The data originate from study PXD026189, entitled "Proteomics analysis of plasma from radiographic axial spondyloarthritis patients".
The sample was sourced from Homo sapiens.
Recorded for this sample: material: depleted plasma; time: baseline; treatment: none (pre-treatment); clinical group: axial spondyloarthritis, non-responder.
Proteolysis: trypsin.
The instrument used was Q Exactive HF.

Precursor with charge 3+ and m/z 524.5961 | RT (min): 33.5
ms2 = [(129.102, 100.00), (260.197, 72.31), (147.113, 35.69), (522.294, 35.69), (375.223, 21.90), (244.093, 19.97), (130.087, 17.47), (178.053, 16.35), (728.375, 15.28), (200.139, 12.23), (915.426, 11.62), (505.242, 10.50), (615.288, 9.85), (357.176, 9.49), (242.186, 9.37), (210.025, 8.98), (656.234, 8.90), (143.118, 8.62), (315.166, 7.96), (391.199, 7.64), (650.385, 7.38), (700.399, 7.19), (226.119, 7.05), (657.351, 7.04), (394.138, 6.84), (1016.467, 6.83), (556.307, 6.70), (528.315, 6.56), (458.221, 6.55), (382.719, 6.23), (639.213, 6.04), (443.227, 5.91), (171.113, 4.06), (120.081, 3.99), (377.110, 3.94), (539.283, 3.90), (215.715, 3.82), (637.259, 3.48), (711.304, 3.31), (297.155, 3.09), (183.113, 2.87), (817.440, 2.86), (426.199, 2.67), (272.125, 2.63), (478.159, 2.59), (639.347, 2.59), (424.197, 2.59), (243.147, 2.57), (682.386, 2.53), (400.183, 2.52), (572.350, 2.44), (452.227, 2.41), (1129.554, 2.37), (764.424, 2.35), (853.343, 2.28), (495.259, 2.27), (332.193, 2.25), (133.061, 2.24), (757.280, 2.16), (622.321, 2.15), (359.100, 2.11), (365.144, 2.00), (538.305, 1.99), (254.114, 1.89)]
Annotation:
129.102 y1-H2O
260.197 y2
147.113 y1
522.294 y4
375.223 y3
244.093 int. DQ
130.087 y1-NH3
200.139 b2
915.426 y7
505.242 int. NKFD
357.176 int. DQL
242.186 y2-H2O
315.166 b3
391.199 int. KFD
650.385 y5
657.351 b6
394.138 int. C[+47.9847]NK
1016.467 y8
556.307 b5
528.315 a5
458.221 y7^2
382.719 y6^2
443.227 b4
120.081 imm. F
539.283 b5-NH3
297.155 b3-H2O
183.113 b2-NH3
426.199 b4-NH3
639.347 b6-H2O
243.147 int. NK
1129.554 y9
764.424 y6
538.305 b5-H2O
Peptide matches:
1. AKDQLTC[+47.9847]NKFDLK (90%)
Modifications: trioxidation on C7 | Molecular formula: C66H110N18O24S | Error: +0.2 ppm | Bond coverage: 11 of 12 | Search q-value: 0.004 | Protein: Complement C3 (C3, P01024)